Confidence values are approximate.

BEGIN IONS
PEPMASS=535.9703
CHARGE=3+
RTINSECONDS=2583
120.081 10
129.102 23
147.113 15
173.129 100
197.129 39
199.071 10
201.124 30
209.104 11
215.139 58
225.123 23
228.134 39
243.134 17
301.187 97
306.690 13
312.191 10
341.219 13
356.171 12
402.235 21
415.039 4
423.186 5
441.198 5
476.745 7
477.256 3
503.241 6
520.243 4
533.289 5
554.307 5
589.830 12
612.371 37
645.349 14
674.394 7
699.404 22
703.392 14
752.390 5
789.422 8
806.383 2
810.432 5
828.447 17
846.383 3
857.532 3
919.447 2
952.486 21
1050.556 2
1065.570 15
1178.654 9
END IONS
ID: SIVQIIYDENRKK
Conf.: toss-up
Also possible: SLVQIIYDENRKK [toss-up]
Leucine and isoleucine cannot be told apart here.
Fragment assignments, assuming the first:
y1	147.113
y5	674.394
y6	789.422
y7	952.486
y7++	476.745
y8	1065.570
y8++	533.289
y9	1178.654
y9++	589.830
y11++	703.392
b2	201.124
y1-H2O	129.102
y10-NH3++	645.349
a2	173.129
IVQ internal	341.219
Likely also present: ELESPLTPGK [z=2] - b2 243.134, y3 301.187, y4 402.235, y6 612.371, y7 699.404, y8 828.447

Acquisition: The biological material was derived from Mus musculus. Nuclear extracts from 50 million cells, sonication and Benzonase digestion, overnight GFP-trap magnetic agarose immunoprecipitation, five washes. Experimental condition: material: nuclear extract; extract: GFP-trap immunoprecipitate. Proteins were digested with trypsin. Instrument: Q Exactive HF-X, HCD.